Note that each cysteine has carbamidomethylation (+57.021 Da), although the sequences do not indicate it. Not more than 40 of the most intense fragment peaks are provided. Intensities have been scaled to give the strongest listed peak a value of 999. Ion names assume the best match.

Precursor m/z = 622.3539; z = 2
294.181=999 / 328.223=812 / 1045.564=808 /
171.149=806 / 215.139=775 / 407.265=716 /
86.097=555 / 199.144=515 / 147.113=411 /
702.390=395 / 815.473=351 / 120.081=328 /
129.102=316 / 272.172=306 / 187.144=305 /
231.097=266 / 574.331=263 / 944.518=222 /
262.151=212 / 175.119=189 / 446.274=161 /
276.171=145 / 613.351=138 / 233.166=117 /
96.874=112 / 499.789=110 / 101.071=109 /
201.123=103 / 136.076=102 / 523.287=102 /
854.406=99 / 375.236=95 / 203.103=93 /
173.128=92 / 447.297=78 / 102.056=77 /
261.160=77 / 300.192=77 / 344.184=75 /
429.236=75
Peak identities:
86.097 Imm-L/I
101.071 Imm-Q
102.056 Imm-E
171.149 a2+
173.128 internal VT-CO
175.119 y1+
199.144 b2+
201.123 internal VT
203.103 internal TE-CO
231.097 internal TE
262.151 y2+
300.192 b3+
344.184 internal TEL
375.236 y3+
429.236 b4+
446.274 y4+
523.287 y9++
574.331 y5+
613.351 prec-H2O++
702.390 y6+
815.473 y7+
944.518 y8+
1045.564 y9+
Putative peptide: VVTELQQAISR
Reliability: almost certain, 99%
Alternatives: none in contention
Modifications: none; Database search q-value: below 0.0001; Order not shown by the fragments: none

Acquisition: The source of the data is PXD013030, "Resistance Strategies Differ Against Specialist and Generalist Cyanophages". Experimental condition: organism: Synechococcus; treatment: cyanophage infection. The protease here was trypsin. Mass spectrometer: Q Exactive. Fragmentation method: HCD.